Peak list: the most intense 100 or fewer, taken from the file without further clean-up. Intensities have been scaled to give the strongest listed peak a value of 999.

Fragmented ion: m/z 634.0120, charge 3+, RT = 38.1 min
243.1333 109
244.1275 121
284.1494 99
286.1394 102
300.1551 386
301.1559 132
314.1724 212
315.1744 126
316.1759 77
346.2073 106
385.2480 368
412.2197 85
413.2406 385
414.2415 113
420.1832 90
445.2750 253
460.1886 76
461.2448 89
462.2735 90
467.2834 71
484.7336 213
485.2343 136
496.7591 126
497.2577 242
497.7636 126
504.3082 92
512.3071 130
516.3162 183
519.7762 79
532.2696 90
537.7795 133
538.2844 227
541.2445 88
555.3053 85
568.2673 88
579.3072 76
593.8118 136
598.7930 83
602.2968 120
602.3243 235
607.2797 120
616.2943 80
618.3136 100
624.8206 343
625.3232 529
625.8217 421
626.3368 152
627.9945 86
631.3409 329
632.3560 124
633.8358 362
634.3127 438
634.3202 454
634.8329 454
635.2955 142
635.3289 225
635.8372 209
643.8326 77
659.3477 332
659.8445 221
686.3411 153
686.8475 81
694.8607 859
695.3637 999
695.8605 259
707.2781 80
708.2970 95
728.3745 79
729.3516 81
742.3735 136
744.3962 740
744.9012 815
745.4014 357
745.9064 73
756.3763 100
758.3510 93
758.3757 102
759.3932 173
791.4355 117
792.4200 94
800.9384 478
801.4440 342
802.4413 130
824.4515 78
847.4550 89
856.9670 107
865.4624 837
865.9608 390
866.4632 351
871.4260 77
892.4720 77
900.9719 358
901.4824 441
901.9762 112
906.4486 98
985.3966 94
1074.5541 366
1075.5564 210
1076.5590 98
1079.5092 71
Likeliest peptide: VAELVADKPAFQDAVAAGK (99%)
Modifications: none; Calculated monoisotopic mass: 1899.0102 Da; Error: +2.1 ppm; Measured neutral mass: 1899.014 Da
Matched peaks: 286.1394 internal VAD, 300.1551 b3, 301.1559 b3 isotope, 314.1724 internal AEL, 346.2073 y4, 412.2197 internal ADKP, 413.2406 b4, 414.2415 b4 isotope, 445.2750 y5, 512.3071 b5, 516.3162 y6, 537.7795 y11++, 626.3368 b12-H2O++, 631.3409 y7, 659.3477 y13++, 659.8445 y13++ isotope, 686.3411 y14-NH3++, 686.8475 y14-NH3++ isotope, 694.8607 y14++, 695.3637 y14++ isotope, 695.8605 y14++ 2nd isotope, 728.3745 b14++, 742.3735 y8-NH3, 744.3962 y15++, 744.9012 y15++ isotope, 745.4014 y15++ 2nd isotope, 745.9064 y15++ 3rd isotope, 759.3932 y8, 792.4200 y16-NH3++, 800.9384 y16++, 801.4440 y16++ isotope, 865.4624 y17++, 865.9608 y17++ isotope, 866.4632 y17++ 2nd isotope, 892.4720 y18-NH3++, 900.9719 y18++, 1074.5541 y11, 1075.5564 y11 isotope, 1076.5590 y11 2nd isotope

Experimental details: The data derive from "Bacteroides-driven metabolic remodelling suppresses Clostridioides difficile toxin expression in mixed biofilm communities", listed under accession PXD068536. The sample material stems from Phocaeicola dorei CL02T00C15. Sample conditions: strain: CL02T00C15; medium: SAB+ broth. Proteolysis: trypsin. Source instrument: timsTOF Pro.